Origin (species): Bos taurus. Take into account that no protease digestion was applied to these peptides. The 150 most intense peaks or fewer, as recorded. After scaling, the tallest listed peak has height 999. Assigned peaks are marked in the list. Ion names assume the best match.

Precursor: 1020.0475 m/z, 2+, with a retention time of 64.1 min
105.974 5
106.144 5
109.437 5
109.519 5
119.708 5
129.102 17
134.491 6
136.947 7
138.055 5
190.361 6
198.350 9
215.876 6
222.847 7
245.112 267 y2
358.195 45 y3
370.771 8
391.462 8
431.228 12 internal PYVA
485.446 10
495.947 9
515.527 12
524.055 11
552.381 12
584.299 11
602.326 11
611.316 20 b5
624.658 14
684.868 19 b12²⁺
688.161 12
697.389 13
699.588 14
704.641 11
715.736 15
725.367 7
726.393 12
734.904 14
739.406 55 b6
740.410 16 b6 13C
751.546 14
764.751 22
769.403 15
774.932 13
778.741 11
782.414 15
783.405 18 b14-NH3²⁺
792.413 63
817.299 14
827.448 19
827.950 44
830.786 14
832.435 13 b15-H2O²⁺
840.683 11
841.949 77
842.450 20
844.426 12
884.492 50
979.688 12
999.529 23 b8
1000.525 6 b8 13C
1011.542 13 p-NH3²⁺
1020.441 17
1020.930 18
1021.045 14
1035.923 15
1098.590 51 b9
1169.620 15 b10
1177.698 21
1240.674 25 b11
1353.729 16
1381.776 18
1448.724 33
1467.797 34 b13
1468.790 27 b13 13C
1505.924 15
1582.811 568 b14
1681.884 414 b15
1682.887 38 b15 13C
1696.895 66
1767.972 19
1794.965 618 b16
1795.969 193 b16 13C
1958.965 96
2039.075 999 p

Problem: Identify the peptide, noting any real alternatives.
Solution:
* (pyro)-QTERLKPYVAAQVDVLPE (prob. 0.99)

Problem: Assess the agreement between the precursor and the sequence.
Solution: +3.4 ppm, based on a calculated m/z of 1020.0440.

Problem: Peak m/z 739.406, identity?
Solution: m/z 739.406: b6, the first 6 residues (QTERLK), charge 1+.